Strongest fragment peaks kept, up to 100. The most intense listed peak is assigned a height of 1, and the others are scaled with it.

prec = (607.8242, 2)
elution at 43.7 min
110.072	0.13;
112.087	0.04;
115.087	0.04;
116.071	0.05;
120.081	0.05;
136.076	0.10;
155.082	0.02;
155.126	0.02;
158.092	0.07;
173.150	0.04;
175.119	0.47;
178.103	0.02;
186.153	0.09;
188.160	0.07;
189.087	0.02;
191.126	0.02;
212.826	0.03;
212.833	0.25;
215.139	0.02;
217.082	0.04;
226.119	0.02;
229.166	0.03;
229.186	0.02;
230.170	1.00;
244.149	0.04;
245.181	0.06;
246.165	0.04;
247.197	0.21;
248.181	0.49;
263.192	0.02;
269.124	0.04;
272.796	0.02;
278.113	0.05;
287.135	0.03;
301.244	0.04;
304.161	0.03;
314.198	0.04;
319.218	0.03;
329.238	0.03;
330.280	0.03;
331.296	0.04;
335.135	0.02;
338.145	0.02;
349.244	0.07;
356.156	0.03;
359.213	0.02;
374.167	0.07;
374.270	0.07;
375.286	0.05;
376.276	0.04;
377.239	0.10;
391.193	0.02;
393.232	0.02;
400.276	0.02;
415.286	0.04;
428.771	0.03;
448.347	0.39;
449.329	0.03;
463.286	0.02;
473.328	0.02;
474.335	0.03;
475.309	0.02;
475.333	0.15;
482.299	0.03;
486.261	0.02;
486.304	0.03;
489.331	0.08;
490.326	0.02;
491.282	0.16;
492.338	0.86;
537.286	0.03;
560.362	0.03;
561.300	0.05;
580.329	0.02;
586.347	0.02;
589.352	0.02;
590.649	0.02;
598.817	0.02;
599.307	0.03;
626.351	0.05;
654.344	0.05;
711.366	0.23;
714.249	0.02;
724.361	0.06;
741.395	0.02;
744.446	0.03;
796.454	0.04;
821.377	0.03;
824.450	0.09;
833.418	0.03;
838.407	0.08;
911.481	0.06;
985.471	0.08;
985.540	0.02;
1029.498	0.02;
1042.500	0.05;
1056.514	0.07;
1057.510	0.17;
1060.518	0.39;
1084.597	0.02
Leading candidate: [TMT6plex]-FNYGLSER
How sure: 0.99
Modified residues: a TMT 6/10/11-plex tag on the N-terminus
Elemental formula: C52[13C]4H84N13[15N]O16
Theoretical neutral mass: 1213.6294 Da
Share of listed intensity explained: 37%
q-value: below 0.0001
Source protein: Small ribosomal subunit protein uS4 (rpsD, Q31N52)
Position in protein: 57-64
Measured neutral mass: 1213.634 Da
Order not shown by the fragments: none
Identified fragments: 112.087 [imm(R-NH3)]; 120.081 [imm(F)]; 136.076 [imm(Y)]; 158.092 [y1-NH3]; 175.119 [y1]; 230.170 [cleaved tag]; 287.135 [y2-NH3]; 304.161 [y2]; 335.135 [NYG internal]; 349.244 [a1]; 374.167 [y3-NH3]; 377.239 [b1]; 391.193 [y3]; 463.286 [a2]; 491.282 [b2]; 561.300 [y5]; 598.817 [parent-H2O²⁺]; 599.307 [parent-NH3²⁺]; 626.351 [a3]; 654.344 [b3]; 711.366 [b4]; 724.361 [y6]; 796.454 [a5]; 821.377 [y7-NH3]; 824.450 [b5]; 838.407 [y7]; 911.481 [b6]

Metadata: The sample was prepared from Synechococcus elongatus PCC 7942 = FACHB-805. Sample details: strain: PCC 7942; method: TMT labelling, nanoLC-MS/MS Q Exactive HF-X, HCD DDA; mixed conditions: uninduced, 2 h induced, 4 h induced degron system (3 replicates each). Digestion protease: trypsin.